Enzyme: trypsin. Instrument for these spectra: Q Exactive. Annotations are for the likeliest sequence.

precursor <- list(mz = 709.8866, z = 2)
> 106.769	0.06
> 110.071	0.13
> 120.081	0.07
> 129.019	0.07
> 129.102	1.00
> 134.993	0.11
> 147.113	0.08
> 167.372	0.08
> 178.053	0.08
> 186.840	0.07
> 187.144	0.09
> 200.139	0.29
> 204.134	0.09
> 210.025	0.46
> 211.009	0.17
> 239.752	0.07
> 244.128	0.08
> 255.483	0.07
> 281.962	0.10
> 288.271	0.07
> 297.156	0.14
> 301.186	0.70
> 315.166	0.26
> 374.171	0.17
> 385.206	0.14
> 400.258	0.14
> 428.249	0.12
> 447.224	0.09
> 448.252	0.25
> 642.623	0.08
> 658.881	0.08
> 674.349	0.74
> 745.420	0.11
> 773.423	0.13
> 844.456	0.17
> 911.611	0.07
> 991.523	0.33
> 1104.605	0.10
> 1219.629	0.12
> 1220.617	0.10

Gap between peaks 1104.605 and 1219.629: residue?
Taking the difference yields 115.024, in agreement with aspartate (D), residue mass 115.027.

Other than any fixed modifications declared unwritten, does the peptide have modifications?
No modifications to list.

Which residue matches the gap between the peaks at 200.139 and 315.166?
Gap 115.027: aspartate (D), residue mass 115.027.

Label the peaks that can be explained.
y1 +K 147.113, y2 +G 204.134, y3 +P 301.186, y4 +F 448.252, y6 +PE 674.349, y7 +V 773.423, y8 +A 844.456, y9 +F 991.523, y10 +I 1104.605, y11 +D 1219.629, b2 +AK 200.139, b3 +D 315.166, b4 +I 428.249, b7 +FAV 745.420, y1-H2O 129.102, b3-H2O 297.156, a4 400.258, internal KD 244.128, internal PEF 374.171, internal DIFA 447.224, F immonium 120.081

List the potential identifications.
AKDIFAVPEFPGK
Probability correct: 99%
Lower-ranked matches: none in contention

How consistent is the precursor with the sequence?
The calculated m/z is 709.8876, so the error is -1.3 ppm.